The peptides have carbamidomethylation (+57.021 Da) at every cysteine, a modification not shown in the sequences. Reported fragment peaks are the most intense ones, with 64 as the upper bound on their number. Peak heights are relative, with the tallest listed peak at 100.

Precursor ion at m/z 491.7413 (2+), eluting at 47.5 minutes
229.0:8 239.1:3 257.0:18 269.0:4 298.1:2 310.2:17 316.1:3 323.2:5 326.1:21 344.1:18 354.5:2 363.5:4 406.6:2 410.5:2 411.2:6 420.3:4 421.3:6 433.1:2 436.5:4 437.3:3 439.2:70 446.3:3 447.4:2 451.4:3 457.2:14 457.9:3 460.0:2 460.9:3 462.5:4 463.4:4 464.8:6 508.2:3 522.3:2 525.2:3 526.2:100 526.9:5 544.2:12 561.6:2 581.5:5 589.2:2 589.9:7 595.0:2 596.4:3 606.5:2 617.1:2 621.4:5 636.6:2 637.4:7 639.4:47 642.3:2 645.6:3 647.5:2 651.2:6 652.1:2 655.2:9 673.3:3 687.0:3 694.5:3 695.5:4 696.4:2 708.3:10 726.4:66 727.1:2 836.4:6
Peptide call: (+27.99)-DISLSEYK (fairly high, 85%)
Chemical formula: C43H67N9O17; Calculated mass: 981.4655 Da; Intensity explained: 74%; Bond coverage: 6 of 7; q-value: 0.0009; Species: Mus musculus
Fragment annotation:
y2 310.2
y3 439.2
y4 526.2
y5 639.4
y6 726.4
b2 257.0
b3 344.1
b4 457.2
b5 544.2
b6 673.3
b7 836.4
y4-H2O 508.2
y5-H2O 621.4
y6-H2O 708.3
b2-H2O 239.1
b3-H2O 326.1
b6-H2O 655.2
a2 229.0
a3 316.1

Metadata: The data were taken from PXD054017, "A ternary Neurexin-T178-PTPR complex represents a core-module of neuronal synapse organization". Species listed for the study: Mus musculus and Rattus norvegicus. Experimental condition: material: brain membrane fraction; treatment: affinity purification with anti-NRX1-3; method: Orbitrap Elite, CID top10. Cleaved with trypsin. Precursor fragmentation: CID. Fragment m/z values are accurate only to about 0.5.